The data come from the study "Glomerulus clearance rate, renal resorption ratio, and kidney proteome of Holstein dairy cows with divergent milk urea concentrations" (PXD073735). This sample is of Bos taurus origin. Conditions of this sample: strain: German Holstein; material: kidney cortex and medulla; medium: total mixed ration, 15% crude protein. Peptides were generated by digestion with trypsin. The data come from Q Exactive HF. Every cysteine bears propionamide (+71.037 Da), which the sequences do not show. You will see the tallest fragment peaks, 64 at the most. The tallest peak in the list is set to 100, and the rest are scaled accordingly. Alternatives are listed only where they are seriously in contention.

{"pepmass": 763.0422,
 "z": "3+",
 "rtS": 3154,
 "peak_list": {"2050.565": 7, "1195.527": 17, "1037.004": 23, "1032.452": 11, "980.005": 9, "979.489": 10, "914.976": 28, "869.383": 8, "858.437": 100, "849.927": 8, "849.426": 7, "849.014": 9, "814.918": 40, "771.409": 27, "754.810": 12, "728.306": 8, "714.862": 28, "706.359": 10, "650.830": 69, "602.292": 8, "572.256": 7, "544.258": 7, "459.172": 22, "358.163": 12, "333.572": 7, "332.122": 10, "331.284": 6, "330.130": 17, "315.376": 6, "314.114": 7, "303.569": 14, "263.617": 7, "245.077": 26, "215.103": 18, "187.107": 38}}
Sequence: DVDELSSLQPSVGSPSRPSSSR
Estimated confidence: 0.90
Other possibilities: none close
Elemental formula: C93H155N29O38 | Calculated mass: 2286.1088 Da | Matched intensity: 77% | Bond coverage: 8 of 21 | Protein: Striatin (STRN, A0A3Q1MGW7) | Residues: 392-413 | Protein's organism: Bos taurus | Precursor neutral mass: 2286.105 Da | Order not fixed by the main ion series: D1-V2, P10-R22
Ions assigned: y_17++ at 858.437, y_13++ at 650.830, y_16++ at 814.918, a_2 at 187.107, y_18++ at 914.976, y_14++ at 714.862, y_15++ at 771.409, int. DE at 245.077, y_20++ at 1037.004, b_4 at 459.172, b_2 at 215.103, b_3 at 330.130, int. DEL at 358.163, y_19++ at 979.489, b_7-H2O at 728.306, y_17-NH3++ at 849.927, b_5 at 572.256, y_17-H2O++ at 849.426, a_5 at 544.258